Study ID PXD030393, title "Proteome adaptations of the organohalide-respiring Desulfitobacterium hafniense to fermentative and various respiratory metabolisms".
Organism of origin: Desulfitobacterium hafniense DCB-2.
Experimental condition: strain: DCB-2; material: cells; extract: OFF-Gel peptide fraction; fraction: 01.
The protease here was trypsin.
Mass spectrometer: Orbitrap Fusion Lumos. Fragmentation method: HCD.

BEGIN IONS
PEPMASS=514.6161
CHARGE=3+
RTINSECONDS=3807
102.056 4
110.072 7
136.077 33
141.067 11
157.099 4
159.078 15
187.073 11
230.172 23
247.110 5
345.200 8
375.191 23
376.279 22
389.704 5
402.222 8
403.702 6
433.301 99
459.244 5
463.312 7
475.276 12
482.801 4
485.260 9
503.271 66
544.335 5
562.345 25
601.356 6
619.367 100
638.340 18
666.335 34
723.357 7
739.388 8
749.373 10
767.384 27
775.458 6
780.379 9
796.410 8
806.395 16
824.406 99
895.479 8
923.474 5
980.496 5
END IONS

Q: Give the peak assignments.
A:
- 619.367: y4
- 824.406: b6
- 433.301: y2
- 503.271: b3
- 666.335: b4
- 136.077: Imm-Y
- 767.384: b5
- 562.345: y3
- 230.172: intact tag
- 376.279: y1
- 638.340: a4
- 806.395: b6-H2O
- 159.078: int(GT)
- 475.276: a3
- 187.073: int(GQ[Deamidated])
- 141.067: int(GT-H2O)
- 749.373: b5-H2O
- 485.260: b3-H2O
- 402.222: b2
- 739.388: a5
- 895.479: a7
- 796.410: a6
- 345.200: b1
- 601.356: y4-H2O
- 775.458: y6
- 923.474: b7
- 544.335: y3-H2O
- 980.496: b8
- 157.099: int(GV)

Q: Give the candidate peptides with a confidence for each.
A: [TMT6plex]-DGTYTGVGQ[Deamidated]GK[TMT6plex]
Confidence in the match: high, 99%

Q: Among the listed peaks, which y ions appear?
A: y1, y2, y3, y4 and y6.

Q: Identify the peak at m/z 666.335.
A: The identity of the m/z 666.335 peak is b4: the first 4 residues (DGTY), charge 1+.